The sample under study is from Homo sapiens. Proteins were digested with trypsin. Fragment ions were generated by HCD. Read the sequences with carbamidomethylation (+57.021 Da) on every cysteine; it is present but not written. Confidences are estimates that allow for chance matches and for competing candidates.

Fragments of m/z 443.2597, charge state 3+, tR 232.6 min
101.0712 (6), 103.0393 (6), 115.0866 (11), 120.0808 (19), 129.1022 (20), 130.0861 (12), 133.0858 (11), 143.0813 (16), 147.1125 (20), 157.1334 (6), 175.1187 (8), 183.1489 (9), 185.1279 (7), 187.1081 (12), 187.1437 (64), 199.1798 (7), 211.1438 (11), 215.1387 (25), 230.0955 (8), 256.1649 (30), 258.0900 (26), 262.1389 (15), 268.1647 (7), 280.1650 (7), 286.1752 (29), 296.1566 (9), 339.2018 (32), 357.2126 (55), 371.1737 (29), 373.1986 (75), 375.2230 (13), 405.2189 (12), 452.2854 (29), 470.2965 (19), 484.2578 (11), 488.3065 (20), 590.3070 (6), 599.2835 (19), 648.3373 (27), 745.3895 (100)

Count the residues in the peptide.
It has 12 residues.

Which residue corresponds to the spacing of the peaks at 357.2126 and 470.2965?
The two peaks differ by 113.0839; this matches leucine or isoleucine (L/I), residue mass 113.0841.

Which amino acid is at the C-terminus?
That is lysine (K).

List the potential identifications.
#1 TIAALLPCLLDK 99%

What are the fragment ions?
ion	m/z
y6	745.39
y6^2+	373.20
a2	187.14
b4	357.21
b4-H2O	339.20
int IAA	256.16
int LPC	371.17
b3	286.18
b5-H2O	452.29
y5	648.34
int PC	258.09
b2	215.14
y1-H2O	129.10
y4	488.31
y1	147.11
b5	470.30
int PCLLD	599.28
int AA	143.08
y2	262.14
y3	375.22
y1-NH3	130.09
int AA-CO	115.09
int LLPC	484.26
int LP	211.14
int LP-CO	183.15
int PC-CO	230.10
int IA	185.13
b3-H2O	268.16
int IA-CO	157.13